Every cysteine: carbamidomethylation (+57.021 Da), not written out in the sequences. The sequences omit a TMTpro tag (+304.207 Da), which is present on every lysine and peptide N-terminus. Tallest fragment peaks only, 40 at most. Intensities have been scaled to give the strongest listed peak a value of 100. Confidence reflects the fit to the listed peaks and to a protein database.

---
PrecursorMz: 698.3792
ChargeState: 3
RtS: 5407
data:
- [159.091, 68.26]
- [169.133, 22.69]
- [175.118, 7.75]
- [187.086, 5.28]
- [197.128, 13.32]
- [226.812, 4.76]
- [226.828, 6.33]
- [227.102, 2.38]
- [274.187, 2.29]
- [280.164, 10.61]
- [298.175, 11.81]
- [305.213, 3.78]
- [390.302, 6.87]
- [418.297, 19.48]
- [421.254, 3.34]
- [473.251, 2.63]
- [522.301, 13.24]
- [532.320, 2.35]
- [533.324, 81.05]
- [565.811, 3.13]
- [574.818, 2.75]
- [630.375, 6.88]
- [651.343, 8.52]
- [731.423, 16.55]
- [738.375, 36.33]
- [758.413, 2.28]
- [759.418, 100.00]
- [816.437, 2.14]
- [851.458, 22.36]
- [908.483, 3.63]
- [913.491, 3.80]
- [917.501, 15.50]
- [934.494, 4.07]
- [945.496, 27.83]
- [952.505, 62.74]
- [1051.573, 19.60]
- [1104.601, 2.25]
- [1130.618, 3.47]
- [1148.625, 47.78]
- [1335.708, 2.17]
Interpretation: IDPEWPVTLSETFVR
Estimated probability: 0.99
Calculated monoisotopic mass: 2092.1165 Da | Error: -0.4 ppm | Bond coverage: 14 of 14 | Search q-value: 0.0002 | Protein match: beta-N-acetylhexosaminidase (bglX2, Q6MRE1) | Residues: 228-242 | Species: Bdellovibrio bacteriovorus | Residues whose order the peaks leave open: none
Matched peaks: b(4) = 759.418 | b(2) = 533.324 | Imm-W = 159.091 | y(8) = 952.505 | y(10) = 1148.625 | y(6) = 738.375 | b(5) = 945.496 | PV-CO internal = 169.133 | y(7) = 851.458 | y(9) = 1051.573 | b(1) = 418.297 | a(4) = 731.423 | a(5) = 917.501 | PV internal = 197.128 | y(4) = 522.301 | PVT internal = 298.175 | PVT-H2O internal = 280.164 | y(5) = 651.343 | y(1) = 175.118 | b(3) = 630.375 | a(1) = 390.302 | y(8)-H2O = 934.494 | tag ion = 305.213 | y(10)-H2O = 1130.618 | y(3) = 421.254 | y(10)-H2O²⁺ = 565.811 | y(10)²⁺ = 574.818 | PE internal = 227.102 | y(2) = 274.187

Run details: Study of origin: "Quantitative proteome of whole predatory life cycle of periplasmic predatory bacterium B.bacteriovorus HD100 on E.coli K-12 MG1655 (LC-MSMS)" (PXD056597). Species: Bdellovibrio bacteriovorus HD100. The sample: strain: HD100 and K-12 MG1655; material: cell pellet; genotype: wild type; medium: Ca/HEPES buffer. The peptides result from digestion with trypsin. Recorded on Orbitrap Fusion Lumos.